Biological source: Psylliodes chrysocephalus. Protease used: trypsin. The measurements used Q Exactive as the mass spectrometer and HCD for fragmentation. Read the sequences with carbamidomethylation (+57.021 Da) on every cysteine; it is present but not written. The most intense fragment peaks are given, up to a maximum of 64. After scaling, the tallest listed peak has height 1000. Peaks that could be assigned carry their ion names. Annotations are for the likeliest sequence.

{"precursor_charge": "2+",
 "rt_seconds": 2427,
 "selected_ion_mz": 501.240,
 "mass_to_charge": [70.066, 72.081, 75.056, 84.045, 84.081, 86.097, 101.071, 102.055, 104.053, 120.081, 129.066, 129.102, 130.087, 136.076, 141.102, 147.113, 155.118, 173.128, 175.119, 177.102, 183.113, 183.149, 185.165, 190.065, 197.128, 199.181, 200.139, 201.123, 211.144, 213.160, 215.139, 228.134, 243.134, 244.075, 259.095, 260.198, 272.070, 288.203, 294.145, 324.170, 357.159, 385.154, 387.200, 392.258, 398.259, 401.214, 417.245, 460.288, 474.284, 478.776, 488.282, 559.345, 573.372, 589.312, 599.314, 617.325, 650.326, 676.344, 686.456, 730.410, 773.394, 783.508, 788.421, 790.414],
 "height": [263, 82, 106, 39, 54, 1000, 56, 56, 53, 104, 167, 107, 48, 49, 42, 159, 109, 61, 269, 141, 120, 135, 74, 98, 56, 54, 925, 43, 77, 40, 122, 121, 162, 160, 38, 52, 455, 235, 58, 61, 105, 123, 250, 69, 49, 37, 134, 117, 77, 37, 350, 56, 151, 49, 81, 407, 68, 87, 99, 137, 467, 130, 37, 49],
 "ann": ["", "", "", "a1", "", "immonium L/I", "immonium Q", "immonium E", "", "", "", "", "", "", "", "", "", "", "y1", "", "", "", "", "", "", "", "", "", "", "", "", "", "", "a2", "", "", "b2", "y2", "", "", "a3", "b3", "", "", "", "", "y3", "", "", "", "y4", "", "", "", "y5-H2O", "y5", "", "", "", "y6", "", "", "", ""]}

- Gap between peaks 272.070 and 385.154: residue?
  The residue mass of leucine or isoleucine (L/I) is 113.084, which matches the gap of 113.084.

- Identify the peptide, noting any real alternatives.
  [-17.0265]-QCIEAEIR
Estimated confidence: near certain

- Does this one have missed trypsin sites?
  Zero.

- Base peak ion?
  Peak m/z 86.097 -> immonium L/I: the immonium ion of leucine or isoleucine.

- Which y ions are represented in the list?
  y1, y2, y3, y4, y5 and y6.

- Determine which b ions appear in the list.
  b2 and b3.